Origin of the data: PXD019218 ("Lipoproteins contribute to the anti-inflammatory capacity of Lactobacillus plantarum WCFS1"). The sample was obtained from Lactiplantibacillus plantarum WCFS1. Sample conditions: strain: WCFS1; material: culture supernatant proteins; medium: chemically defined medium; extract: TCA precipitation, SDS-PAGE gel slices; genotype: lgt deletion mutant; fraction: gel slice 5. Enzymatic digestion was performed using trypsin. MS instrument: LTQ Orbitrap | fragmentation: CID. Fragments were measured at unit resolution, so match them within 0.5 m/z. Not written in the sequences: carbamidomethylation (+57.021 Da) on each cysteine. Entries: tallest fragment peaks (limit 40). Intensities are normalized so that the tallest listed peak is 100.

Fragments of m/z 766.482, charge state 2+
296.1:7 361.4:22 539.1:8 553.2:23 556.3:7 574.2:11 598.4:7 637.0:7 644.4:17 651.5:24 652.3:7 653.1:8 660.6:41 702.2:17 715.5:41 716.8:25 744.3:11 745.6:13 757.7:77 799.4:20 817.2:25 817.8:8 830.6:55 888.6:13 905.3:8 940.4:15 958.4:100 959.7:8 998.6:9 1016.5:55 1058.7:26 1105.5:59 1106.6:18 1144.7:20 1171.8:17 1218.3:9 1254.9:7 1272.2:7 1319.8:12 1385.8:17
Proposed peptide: VLTLFKDAGLITLK
Reliability: near certain, 99%
Share of listed intensity explained: 75%
Bond coverage: 11 of 13
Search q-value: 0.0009
Protein match: Lipoprotein (lp_2350, F9UQQ2)
Position in protein: 144-157
Order taken from the database: T3-L4, G9-L10
Peak labels:
361.4  y3
644.4  y6
715.5  y7
830.6  y8
958.4  y9
1105.5  y10
553.2  y10^2
1319.8  y12
660.6  y12^2
716.8  y13^2
574.2  b5
702.2  b6
888.6  b8
1058.7  b10
1171.8  b11
637.0  b12^2
1385.8  b13
651.5  y12-H2O^2
296.1  b3-H2O
556.3  b5-H2O
799.4  b7-H2O
1254.9  b12-H2O
757.7  precursor-H2O^2
1106.6  y10 M+1